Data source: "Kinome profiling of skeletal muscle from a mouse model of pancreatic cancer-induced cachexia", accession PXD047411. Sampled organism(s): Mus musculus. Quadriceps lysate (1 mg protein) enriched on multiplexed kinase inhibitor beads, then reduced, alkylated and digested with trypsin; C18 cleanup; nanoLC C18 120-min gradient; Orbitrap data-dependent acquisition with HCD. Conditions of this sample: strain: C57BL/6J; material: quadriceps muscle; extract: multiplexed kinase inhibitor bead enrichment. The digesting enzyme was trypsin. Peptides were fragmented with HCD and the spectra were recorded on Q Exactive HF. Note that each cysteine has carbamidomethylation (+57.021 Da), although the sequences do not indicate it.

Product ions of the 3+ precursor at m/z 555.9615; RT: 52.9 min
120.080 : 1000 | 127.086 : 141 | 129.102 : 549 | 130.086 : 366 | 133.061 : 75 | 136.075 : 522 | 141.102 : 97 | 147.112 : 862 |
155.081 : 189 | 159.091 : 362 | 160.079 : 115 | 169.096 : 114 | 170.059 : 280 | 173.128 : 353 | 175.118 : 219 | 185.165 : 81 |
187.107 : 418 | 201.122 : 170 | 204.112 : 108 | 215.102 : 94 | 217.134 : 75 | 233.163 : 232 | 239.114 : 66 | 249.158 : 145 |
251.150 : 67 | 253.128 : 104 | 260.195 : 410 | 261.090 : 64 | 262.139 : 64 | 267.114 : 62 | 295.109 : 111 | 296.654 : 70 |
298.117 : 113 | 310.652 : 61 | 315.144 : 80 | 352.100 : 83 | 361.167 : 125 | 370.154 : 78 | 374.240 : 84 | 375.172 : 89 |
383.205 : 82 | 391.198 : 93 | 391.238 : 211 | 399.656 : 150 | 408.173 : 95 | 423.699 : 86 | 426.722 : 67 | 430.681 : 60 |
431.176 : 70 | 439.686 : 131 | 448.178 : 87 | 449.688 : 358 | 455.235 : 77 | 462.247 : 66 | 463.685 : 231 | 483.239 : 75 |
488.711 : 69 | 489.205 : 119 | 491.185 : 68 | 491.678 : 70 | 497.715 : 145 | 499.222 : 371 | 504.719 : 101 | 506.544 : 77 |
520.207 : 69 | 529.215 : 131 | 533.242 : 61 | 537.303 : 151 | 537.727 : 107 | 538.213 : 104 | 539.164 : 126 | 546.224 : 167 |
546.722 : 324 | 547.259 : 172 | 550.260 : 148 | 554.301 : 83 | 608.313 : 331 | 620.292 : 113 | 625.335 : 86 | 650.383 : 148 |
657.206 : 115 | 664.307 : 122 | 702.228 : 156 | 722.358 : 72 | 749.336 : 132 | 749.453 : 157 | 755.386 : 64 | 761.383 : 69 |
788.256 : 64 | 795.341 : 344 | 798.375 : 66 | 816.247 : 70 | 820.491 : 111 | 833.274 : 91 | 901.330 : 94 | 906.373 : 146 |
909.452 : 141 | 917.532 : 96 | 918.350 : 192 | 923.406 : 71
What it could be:
* MTHLHEPAVLYNLK: 99%
Calculated monoisotopic mass: 1664.8708 Da; Intensity explained: 26%; Residues whose order the peaks leave open: M1-H3
Fragment ions: y1 at 147.112, y1-18 at 129.102, immonium Y at 136.075, y2 at 260.195, y1-17 at 130.086, y6 at 749.453, y4 at 537.303, y5 at 650.383, b6 at 749.336, b5 at 620.292, y7 at 820.491, y8 at 917.532, LYN internal at 391.198, b6(2+) at 375.172, b7(2+) at 423.699, y3 at 374.240, b3 at 370.154, b4 at 483.239, b5(2+) at 310.652